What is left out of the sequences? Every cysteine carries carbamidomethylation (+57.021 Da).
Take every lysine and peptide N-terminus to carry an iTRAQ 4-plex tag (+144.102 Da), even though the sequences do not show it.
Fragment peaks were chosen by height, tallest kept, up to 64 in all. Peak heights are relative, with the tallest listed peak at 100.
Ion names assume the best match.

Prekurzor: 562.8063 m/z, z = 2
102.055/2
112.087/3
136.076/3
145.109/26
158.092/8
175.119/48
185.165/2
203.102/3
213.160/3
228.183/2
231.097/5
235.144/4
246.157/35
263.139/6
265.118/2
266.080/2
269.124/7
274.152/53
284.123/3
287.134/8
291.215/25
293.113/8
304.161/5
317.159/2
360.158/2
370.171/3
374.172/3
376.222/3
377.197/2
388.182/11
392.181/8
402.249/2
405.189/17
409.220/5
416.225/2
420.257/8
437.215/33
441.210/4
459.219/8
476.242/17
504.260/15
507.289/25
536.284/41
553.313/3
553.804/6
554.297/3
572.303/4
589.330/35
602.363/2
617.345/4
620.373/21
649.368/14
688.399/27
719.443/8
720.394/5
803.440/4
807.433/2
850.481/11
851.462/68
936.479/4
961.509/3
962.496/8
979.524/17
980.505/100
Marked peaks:
* 175.119 = y1 +R
* 304.161 = y2 +E
* 476.242 = y4 +AT
* 589.330 = y5 +I
* 688.399 = y6 +V
* 851.462 = y7 +Y
* 274.152 = b1 +E
* 437.215 = b2 +Y
* 536.284 = b3 +V
* 649.368 = b4 +I
* 158.092 = y1-NH3
* 287.134 = y2-NH3
* 388.182 = y3-NH3
* 459.219 = y4-NH3
* 572.303 = y5-NH3
* 803.440 = b6-H2O
* 246.157 = a1
* 409.220 = a2
* 553.804 = precursor-H2O++
* 554.297 = precursor-NH3++
* 185.165 = int. VI-CO
* 203.102 = int. TE-CO
* 213.160 = int. VI
* 231.097 = int. TE
* 235.144 = int. YV-CO
* 263.139 = int. YV
* 376.222 = int. YVI
* 102.055 = imm E
* 112.087 = imm R-NH3
* 136.076 = imm Y
* 145.109 = intact tag
Match: EYVIATER - almost certain
PTMs: only the fixed ones
Formula: C47[13C]3H81N12[15N]O16
Calculated monoisotopic mass: 1123.5995 Da
Precursor mass error: -1.3 ppm
Matched intensity: 60%
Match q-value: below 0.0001
Observed mass: 1123.598 Da
Stretches of unproven order: A5-T6

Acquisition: The sample comes from Mus musculus. Sample details: material: sperm; itraq mix: Cmtm4 knockout and wild type. Enzyme: trypsin. The instrument used was Q Exactive.